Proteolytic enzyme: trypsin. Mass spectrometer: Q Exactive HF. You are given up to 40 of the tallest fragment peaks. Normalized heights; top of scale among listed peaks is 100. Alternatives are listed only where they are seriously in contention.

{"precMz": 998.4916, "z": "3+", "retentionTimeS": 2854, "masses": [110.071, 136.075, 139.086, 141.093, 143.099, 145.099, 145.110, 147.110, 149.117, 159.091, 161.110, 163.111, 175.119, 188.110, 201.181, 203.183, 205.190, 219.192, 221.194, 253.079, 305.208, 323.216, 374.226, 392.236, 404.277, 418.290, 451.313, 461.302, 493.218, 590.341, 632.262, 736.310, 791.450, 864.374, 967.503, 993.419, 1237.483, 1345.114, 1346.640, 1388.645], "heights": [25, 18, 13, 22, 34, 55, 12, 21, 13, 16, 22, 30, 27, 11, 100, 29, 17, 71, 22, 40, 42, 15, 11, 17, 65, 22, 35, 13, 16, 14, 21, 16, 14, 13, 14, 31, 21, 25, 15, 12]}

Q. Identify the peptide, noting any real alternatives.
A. [iTRAQ8plex]-VGETFEK[iTRAQ8plex]LEDEDEQGWC[Carbamidomethyl]TGR 0.90

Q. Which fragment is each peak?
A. y1 (175.12) | y4 (493.22) | y6 (736.31) | y7 (864.37) | y8 (993.42) | y10 (1237.48) | b1 (404.28) | b2 (461.30) | b3 (590.34) | b6 (967.50) | imm. W (159.09)

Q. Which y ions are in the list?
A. y1, y4, y6, y7, y8 and y10.

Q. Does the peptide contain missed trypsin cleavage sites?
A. Yes, 1: after K7.